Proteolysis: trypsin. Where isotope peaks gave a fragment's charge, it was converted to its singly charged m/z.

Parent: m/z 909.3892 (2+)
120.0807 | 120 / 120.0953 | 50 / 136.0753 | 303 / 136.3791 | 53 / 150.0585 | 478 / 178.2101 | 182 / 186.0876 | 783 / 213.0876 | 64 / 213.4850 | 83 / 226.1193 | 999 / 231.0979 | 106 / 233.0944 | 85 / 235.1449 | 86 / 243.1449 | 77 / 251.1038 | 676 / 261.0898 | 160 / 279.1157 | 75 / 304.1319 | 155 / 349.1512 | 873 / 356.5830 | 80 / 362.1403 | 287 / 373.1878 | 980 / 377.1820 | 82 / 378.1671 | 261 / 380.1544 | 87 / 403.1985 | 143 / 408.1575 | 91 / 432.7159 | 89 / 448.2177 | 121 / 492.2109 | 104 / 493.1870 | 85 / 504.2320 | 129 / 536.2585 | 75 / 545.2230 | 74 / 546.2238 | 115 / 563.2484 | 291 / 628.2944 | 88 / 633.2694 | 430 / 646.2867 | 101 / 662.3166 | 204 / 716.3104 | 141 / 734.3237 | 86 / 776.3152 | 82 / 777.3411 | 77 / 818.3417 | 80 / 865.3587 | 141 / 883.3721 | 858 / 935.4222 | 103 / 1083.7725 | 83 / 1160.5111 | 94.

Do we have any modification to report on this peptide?
No.

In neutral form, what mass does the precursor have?
That works out to 1816.764 Da: (m/z − 1.00728) × 2.

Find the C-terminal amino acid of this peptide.
Methionine (M).

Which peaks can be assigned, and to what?
ion	m/z
y1+ +M	150.0585
y2+ +T	251.1038
y3+ +E	380.1544
y7+	883.3721
b2+ +AN	186.0876
b3+ +Y	349.1512
b4+ +V	448.2177
b5+ +D	563.2484
b6+ +V	662.3166
b9+ +SGE	935.4222
b11+ +PQ	1160.5111
y2-H2O+	233.0944
y3-H2O+	362.1403
y4-H2O+	493.1870
y7-H2O+	865.3587
b5-NH3+	546.2238
internal ET-H2O	213.0876
internal PQ	226.1193
internal ET	231.0979
internal ME	261.0898
internal FM	279.1157
internal PQF	373.1878
internal NYV	377.1820
internal YVD	378.1671
internal FME	408.1575
internal NYVD	492.2109
internal PQFM	504.2320
internal PQFME	633.2694
internal PQFMET	734.3237
immonium F	120.0807
immonium Y	136.0753

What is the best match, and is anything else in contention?
1) ANYVDVSGEPQFMETM [confident]